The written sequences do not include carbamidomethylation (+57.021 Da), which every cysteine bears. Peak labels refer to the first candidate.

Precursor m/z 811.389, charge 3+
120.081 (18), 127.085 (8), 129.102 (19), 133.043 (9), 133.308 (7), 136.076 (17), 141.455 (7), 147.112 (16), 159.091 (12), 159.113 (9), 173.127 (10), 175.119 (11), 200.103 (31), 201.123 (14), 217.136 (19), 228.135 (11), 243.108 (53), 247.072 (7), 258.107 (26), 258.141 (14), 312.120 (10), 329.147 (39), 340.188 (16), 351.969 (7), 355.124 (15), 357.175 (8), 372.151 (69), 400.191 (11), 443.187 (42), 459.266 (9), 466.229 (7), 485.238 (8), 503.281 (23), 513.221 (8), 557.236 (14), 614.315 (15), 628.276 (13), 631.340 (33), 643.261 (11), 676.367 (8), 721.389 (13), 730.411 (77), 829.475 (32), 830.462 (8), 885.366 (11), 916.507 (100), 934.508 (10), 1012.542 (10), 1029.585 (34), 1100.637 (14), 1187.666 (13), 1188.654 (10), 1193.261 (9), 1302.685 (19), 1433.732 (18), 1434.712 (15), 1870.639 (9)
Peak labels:
  147.112 y1 +K
  503.281 y4 +NLE
  631.340 y5 +Q
  730.411 y6 +V
  829.475 y7 +V
  916.507 y8 +S
  1029.585 y9 +L
  1100.637 y10 +A
  1187.666 y11 +S
  1302.685 y12 +D
  1433.732 y13 +M
  243.108 b2 +(carb)-AQ
  372.151 b3 +E
  443.187 b4 +A
  129.102 y1-H2O
  258.141 y2-H2O
  614.315 y5-NH3
  355.124 b3-NH3
  173.127 internal LS-CO
  201.123 internal LS
  228.135 internal VQ
  247.072 internal MD
  258.107 internal QE
  329.147 internal QEA
  340.188 internal PLE
  357.175 internal NLE
  485.238 internal QNLE
  133.043 imm. C(cam)
Call: (carb)-AQEACGPLEMDSALSVVQNLEK (prob. 90%)
Explained intensity: 70%
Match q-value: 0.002
Organism: Homo sapiens
Measured neutral mass: 2431.145 Da
Residues whose order the peaks leave open: A1-Q2, C5-E9, N19-E21

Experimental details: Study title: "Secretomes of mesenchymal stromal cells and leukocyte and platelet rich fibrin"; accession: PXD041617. The sample material stems from Homo sapiens. Recorded for this sample: material: L-PRF conditioned medium; extract: conditioned medium, 3 kDa ultrafiltration. Cleavage enzyme: trypsin. Instrument: LTQ Orbitrap Elite (fragmentation by HCD).